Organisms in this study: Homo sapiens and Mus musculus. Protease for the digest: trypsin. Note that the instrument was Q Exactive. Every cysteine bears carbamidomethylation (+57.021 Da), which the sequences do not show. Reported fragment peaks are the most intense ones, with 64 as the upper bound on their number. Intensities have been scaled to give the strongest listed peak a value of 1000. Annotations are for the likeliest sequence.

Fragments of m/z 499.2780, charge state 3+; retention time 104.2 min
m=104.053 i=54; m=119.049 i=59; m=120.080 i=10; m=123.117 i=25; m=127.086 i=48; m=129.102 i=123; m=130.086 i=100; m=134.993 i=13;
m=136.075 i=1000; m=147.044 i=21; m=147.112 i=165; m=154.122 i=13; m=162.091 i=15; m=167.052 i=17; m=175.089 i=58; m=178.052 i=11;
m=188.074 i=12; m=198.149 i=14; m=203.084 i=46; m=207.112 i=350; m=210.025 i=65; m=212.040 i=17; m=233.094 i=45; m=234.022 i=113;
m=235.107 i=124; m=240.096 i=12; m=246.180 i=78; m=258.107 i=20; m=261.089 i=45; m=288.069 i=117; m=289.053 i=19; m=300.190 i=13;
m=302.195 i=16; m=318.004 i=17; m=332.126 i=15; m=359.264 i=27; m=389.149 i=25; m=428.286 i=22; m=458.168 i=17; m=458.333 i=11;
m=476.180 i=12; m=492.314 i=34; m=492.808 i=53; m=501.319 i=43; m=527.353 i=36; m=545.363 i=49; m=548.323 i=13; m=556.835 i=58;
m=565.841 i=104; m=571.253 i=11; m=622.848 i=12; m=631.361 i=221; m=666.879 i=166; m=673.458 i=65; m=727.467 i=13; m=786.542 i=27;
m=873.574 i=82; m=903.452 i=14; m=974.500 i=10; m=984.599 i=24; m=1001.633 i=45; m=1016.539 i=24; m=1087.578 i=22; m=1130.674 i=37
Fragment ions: 104.05: imm M, 129.10: y_1-H2O, 130.09: y_1-NH3, 136.08: imm Y, 147.11: y_1, 175.09: AM-CO internal, 203.08: AM internal, 207.11: a_2, 233.09: ME-CO internal, 235.11: b_2, 240.10: EQ-H2O internal, 246.18: y_2, 258.11: EQ internal, 261.09: ME internal, 300.19: SVL internal, 332.13: AME internal, 359.26: y_3, 389.15: MEQ internal, 428.29: y_8-H2O^2, 458.33: y_4, 476.18: MEQS internal, 492.31: y_9-H2O^2, 492.81: y_9-NH3^2, 501.32: y_9^2, 527.35: y_5-H2O, 545.36: y_5, 556.84: y_10-H2O^2, 565.84: y_10^2, 622.85: y_11-NH3^2, 631.36: y_11^2, 666.88: y_12^2, 673.46: y_6, 786.54: y_7, 873.57: y_8, 984.60: y_9-NH3, 1001.63: y_9, 1130.67: y_10
Ranking: {"YAMEQSIKSVLVK": "99%"}
Error: +0.4 ppm; Explained intensity: 82%; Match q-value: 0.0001; Neutral mass: 1494.812 Da; Order taken from the database: none